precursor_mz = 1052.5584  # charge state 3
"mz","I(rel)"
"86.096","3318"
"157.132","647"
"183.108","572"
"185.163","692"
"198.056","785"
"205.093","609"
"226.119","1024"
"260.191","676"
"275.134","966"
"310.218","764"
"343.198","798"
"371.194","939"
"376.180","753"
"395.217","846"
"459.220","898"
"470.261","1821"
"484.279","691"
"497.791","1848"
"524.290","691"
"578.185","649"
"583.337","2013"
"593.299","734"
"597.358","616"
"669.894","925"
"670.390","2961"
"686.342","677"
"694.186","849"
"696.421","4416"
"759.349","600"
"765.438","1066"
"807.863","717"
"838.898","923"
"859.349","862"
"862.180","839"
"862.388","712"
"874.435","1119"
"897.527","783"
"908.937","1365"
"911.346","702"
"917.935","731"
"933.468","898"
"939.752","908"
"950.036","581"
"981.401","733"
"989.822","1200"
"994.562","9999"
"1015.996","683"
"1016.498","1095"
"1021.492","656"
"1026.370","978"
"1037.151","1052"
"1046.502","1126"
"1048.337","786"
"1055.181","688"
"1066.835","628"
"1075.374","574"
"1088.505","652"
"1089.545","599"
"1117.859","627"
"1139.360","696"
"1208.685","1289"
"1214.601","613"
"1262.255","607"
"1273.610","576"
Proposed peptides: {"IVADALISDC(cam)SQSVFDLITLPGGIPGAANLK": 0.90}
Mods: carbamidomethylation on C10
Calculated monoisotopic mass: 3154.6584 Da
Precursor error: -1.6 ppm
Bond coverage: 8 of 30
Protein match: DJ-1/PfpI domain-containing protein (L484_018673, W9S9W0)
Protein positions: 54-84
Observed mass: 3154.653 Da
Annotated peaks: 86.096 [L/I immonium], 185.163 [a2], 226.119 [int PGA], 371.194 [int ADAL], 470.261 [b5], 497.791 [y11 2+], 583.337 [b6], 670.390 [y7], 696.421 [b7], 765.438 [b8-H2O], 897.527 [y10], 994.562 [y11], 1208.685 [y13], 1273.610 [b12]

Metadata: Species sampled: Morus alba. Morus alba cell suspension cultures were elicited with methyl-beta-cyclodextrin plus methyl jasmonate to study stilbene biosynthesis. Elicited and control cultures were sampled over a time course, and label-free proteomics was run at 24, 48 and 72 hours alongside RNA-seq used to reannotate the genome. Sample details: material: suspension culture cells; extract: total protein, phenol extraction, tryptic digest. Proteolysis was carried out with trypsin. These are CID spectra acquired on 6550 iFunnel Q-TOF LC/MS.